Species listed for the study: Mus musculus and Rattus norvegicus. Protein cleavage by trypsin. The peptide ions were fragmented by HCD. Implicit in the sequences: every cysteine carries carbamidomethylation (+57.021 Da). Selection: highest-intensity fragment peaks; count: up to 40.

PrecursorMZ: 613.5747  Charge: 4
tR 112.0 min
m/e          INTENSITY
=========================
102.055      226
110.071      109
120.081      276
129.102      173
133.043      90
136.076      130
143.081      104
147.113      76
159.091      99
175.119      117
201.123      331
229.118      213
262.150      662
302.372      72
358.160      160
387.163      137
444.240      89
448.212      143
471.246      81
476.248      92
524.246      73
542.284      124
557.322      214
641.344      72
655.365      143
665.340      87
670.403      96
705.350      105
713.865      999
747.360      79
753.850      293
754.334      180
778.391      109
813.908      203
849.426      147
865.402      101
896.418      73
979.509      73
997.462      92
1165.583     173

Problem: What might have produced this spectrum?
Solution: LDEILAVAAEPTLRPDIADADSR
P(correct): 0.99
Lower-ranked matches: -

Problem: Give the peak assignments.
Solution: immonium E (102.055), int(AA) (143.081), y1 (175.119), a2 (201.123), b2 (229.118), y2 (262.150), b3 (358.160), y4 (448.212), b4 (471.246), y13^3 (476.248), b6 (655.365), y12^2 (665.340), y13-17^2 (705.350), y13^2 (713.865), y7 (747.360), y14^2 (778.391), y15^2 (813.908), y16^2 (849.426)

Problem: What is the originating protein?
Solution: SH3 and multiple ankyrin repeat domains protein 3 (Shank3, Q4ACU6, Mus musculus), residues 713 to 735 (not unique: other genes encoding it, 2).